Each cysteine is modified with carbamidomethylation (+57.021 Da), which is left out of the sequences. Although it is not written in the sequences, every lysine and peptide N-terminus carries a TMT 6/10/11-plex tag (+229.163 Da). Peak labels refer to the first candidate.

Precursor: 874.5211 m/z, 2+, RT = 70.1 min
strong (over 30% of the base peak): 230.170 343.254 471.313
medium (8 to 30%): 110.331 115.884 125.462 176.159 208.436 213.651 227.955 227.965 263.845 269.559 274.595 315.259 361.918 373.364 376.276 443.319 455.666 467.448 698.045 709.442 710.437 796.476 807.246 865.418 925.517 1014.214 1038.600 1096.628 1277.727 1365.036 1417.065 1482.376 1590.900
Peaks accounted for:
376.276: y1
709.442: y4
796.476: y5
925.517: y6
1038.600: y7
1277.727: y10
343.254: b1
471.313: b2
710.437: b5
1096.628: b9
315.259: a1
443.319: a2
230.170: tag ion
First choice: IQPAALESGYLK
Assignment confidence: 0.99
Other candidates: none
Modified residues: only the fixed ones | Formula: C75[13C]8H136N16[15N]2O22 | Calculated mass: 1747.0286 Da | Error: -0.5 ppm | Explained intensity: 56% | Backbone bonds with an ion: 8 of 11 | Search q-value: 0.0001 | Source protein: Enhancer of mRNA-decapping protein 4 homolog (Ge-1, Q9VKK1) | Protein's organism: Drosophila melanogaster

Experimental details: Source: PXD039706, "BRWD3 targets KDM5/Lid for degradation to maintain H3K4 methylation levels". The sample material stems from Drosophila melanogaster. Sample conditions: material: embryos; time: 18-24 h after egg laying; extract: anti-HA immunoprecipitation; mixed conditions: BRWD3-HA IP and Oregon-R control IP, 3 replicates each. Digestion of the proteins employed trypsin. MS instrument: Orbitrap Fusion | fragmentation: HCD.